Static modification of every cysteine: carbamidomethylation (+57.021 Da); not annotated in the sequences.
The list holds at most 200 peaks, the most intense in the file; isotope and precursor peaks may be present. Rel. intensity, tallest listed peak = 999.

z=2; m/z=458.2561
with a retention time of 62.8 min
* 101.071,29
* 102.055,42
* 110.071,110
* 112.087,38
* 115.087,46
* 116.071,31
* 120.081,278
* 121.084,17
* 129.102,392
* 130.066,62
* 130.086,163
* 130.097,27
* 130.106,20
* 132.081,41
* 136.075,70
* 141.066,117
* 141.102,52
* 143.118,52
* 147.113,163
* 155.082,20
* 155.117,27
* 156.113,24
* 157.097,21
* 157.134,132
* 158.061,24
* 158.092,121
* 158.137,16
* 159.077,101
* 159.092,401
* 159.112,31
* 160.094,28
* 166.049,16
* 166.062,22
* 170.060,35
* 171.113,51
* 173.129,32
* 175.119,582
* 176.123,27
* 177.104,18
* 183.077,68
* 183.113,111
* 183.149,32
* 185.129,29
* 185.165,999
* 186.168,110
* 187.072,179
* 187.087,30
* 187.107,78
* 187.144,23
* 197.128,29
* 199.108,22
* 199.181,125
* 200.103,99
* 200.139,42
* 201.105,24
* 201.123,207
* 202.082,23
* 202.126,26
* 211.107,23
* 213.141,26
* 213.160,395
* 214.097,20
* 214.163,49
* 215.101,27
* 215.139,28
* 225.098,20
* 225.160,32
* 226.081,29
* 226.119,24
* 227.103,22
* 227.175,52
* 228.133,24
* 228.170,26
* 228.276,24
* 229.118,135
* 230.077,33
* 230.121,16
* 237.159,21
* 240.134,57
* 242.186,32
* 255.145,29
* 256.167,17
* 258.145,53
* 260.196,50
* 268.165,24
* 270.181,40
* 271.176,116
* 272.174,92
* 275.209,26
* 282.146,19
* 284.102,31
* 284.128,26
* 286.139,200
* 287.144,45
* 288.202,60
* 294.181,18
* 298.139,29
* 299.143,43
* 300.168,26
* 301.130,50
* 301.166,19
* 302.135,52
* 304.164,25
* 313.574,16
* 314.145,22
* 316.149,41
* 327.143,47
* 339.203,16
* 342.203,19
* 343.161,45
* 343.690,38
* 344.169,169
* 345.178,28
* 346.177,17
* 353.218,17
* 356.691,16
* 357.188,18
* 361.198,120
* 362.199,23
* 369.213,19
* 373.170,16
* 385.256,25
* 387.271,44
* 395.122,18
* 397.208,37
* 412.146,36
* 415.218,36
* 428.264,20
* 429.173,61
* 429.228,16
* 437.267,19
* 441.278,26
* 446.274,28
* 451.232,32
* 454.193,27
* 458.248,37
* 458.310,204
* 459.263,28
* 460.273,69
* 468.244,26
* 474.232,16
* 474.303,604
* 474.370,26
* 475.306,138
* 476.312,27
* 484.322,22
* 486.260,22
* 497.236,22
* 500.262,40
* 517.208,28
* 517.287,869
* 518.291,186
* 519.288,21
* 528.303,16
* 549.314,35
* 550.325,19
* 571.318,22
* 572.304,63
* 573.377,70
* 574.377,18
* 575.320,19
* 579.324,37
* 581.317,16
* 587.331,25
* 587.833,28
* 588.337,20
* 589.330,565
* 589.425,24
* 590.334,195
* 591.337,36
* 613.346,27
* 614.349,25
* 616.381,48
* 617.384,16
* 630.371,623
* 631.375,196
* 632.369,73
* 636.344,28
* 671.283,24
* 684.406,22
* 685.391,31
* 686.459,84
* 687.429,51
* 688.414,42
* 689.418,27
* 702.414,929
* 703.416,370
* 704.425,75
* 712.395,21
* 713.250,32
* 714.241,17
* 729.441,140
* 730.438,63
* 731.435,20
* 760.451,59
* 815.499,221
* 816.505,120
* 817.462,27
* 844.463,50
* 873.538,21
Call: ADVLGVWR (0.99)
Modifications: none | Elemental formula: C42H66N12O11 | Bond coverage: 6 of 7 | Protein: Mediator of RNA polymerase II transcription subunit 13 (MED13, Q9UHV7) | Protein's organism: Homo sapiens | Precursor neutral mass: 914.498 Da | Stretches of unproven order: G5-V6
Identified fragments:
- 112.09: imm R-NH3
- 158.09: y1-NH3
- 159.08: a2
- 159.09: imm W
- 160.09: imm W+i
- 175.12: y1
- 176.12: y1+i
- 187.07: b2
- 258.15: a3
- 270.18: internal VLG
- 286.14: b3
- 287.14: b3+i
- 344.17: y2-NH3
- 361.20: y2
- 362.20: y2+i
- 500.26: y4-NH3
- 517.29: y4
- 518.29: y4+i
- 613.35: y5-NH3
- 630.37: y5
- 631.38: y5+i
- 729.44: y6
- 730.44: y6+i
- 844.46: y7

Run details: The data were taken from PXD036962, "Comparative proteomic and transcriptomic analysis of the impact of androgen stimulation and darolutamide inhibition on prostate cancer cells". The sample was obtained from Homo sapiens. The sample: strain: VCaP; material: prostate cancer cell line. The protease used was trypsin. Note that the data were acquired on Q Exactive Plus with HCD fragmentation.